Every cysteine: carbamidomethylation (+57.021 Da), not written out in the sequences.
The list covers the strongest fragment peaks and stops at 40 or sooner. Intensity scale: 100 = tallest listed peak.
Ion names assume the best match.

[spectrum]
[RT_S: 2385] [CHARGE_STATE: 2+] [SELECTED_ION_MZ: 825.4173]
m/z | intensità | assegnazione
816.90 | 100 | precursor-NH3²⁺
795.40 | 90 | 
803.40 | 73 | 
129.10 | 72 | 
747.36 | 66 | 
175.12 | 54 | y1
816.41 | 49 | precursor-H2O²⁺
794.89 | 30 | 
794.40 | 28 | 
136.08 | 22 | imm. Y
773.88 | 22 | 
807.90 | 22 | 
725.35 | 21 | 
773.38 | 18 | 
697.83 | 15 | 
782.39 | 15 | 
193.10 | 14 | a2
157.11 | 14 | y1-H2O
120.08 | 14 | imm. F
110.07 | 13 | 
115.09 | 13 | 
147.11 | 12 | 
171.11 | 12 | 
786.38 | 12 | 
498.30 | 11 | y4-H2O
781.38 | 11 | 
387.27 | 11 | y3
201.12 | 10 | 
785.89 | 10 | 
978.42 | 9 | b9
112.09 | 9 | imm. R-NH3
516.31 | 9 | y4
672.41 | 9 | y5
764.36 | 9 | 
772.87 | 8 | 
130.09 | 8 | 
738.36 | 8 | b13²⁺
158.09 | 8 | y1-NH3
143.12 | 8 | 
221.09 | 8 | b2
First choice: GYSFVTTAEREIVR with a sodium ion in place of a proton (+21.982 Da); the site is not settled (toss-up)
Neutral mass: 1648.820 Da

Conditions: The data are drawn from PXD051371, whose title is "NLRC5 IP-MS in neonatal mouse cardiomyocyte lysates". Sample from Mus musculus. Proteins were proteolysed with trypsin. Measured on Q Exactive HF (HCD).